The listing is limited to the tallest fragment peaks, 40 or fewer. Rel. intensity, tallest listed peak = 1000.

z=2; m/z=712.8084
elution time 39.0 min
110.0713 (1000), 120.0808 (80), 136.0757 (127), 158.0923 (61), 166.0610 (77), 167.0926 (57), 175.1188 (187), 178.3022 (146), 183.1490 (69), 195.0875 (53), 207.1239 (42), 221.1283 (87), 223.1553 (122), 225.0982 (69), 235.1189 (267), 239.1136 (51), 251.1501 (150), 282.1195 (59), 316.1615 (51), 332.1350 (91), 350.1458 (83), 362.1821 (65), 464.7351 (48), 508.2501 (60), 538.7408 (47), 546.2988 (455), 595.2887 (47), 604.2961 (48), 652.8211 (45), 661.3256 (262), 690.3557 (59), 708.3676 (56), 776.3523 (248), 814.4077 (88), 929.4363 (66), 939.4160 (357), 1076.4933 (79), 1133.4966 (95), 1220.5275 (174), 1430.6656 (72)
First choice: NSM[Oxidation]FDYVEFTR
Certainty: strong
Molecular formula: C63H89N15O21S | Calculated mass: 1423.6078 Da | Error: -3.9 ppm | Measured neutral mass: 1423.602 Da | Residues the ladder does not order: N1-M3, Y6-T10
What each peak is: 120.0808 [immonium F]; 136.0757 [immonium Y]; 158.0923 [y(1)-NH3]; 175.1188 [y(1)]; 814.4077 [y(6)]; 929.4363 [y(7)]; 1076.4933 [y(8)]
Likely interfering peptide: DPHLEQLSHTFNPLSGHYDDGGVSAR, 4+, precursor 713.09. Ions: 350.1458 [b(3)]; 546.2988 [y(6)]; 661.3256 [y(7)]; 776.3523 [y(8)]; 939.4160 [y(9)]; 1133.4966 [y(11)]; 1220.5275 [y(12)]; 1430.6656 [y(14)]

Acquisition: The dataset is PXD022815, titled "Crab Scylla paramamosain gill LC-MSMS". The sample was sourced from Scylla paramamosain. Enzyme: trypsin. MS instrument: Orbitrap Fusion Lumos | fragmentation: HCD.